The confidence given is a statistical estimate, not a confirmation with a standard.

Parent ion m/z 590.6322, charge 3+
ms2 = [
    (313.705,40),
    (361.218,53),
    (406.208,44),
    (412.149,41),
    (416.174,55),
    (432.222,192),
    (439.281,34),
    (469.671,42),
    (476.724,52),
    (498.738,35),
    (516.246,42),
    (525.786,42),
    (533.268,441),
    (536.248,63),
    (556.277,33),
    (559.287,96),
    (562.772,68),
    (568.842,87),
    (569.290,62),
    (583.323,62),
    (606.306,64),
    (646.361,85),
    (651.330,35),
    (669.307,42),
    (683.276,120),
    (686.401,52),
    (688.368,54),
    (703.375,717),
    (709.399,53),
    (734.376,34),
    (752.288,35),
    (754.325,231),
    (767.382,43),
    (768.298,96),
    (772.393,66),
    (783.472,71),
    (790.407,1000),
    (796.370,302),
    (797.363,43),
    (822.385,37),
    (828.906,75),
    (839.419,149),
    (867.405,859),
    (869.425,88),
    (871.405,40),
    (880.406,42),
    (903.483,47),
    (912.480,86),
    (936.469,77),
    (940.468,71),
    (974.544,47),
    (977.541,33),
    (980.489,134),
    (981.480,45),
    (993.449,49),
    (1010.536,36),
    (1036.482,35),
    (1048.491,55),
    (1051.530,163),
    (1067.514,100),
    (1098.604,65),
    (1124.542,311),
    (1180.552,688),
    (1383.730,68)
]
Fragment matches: 432.222 y4, 533.268 y5 +T, 646.361 y6 +L, 703.375 y7 +G, 790.407 y8 +S, 903.483 y9 +I, 828.906 y16(2+), 683.276 b6, 796.370 b7 +I, 867.405 b8 +A, 980.489 b9 +I, 1067.514 b10 +S, 1124.542 b11 +G, 562.772 b11(2+), 516.246 y5-NH3, 772.393 y8-H2O
Best hit: IDEHMGIAISGLTADAR
Posterior probability: 99%
Formula: C74H124N22O26S
Monoisotopic mass: 1768.8778 Da
Precursor mass error: -1.7 ppm
Cleavages seen: 9 of 16
Observed mass: 1768.875 Da
Order not shown by the fragments: D2-G6, A14-R17

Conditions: Material from Phytophthora nicotianae was analysed. Conditions of this sample: material: zoospore flagella membrane fraction; time: zoospore stage; medium: V8 liquid medium, then 2% water agar for 7 days, zoospores released in water; extract: membrane-enriched (Mem-PER), SDS-PAGE gel band in-gel tryptic digest. The proteins were cleaved with trypsin. Instrument of acquisition: timsTOF Pro.